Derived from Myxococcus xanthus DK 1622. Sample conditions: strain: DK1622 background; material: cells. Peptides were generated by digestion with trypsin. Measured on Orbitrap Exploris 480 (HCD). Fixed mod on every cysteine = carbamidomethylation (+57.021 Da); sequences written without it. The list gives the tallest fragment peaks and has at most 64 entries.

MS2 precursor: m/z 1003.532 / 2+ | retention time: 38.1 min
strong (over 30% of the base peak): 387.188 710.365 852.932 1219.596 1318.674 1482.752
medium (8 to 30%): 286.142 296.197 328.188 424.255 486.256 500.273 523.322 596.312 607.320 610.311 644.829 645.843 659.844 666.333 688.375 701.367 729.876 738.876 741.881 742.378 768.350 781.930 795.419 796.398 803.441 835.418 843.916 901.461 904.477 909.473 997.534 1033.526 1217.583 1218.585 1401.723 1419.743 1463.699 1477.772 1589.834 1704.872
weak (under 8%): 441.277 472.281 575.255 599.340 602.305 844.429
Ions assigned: 688.375 (y7); 607.320 (b5); 803.441 (b7 +PV); 904.477 (b8 +T); 1033.526 (b9 +E); 1219.596 (b10 +W); 610.311 (b10^2+); 1318.674 (b11 +V); 659.844 (b11^2+); 1419.743 (b12 +T); 710.365 (b12^2+); 738.876 (b13^2+ +G); 1589.834 (b14 +L); 795.419 (b14^2+); 1704.872 (b15 +D); 852.932 (b15^2+); 909.473 (b16^2+ +L); 1401.723 (b12-18); 701.367 (b12-18^2+); 729.876 (b13-18^2+); 843.916 (b15-18^2+); 844.429 (b15-17^2+); 286.142 (int. GLD); 328.188 (int. DLV); 387.188 (int. TGLD)
Possible sequences:
1. LQVEHPVTEWVTGLDLVA - very high, 99%
Elemental formula: C92H144N22O28 | Monoisotopic mass: 2005.0520 Da | Bond coverage: 11 of 17 | Organism: Myxococcus xanthus | Precursor neutral mass: 2005.049 Da | Peptide ends: one end was not made by the enzyme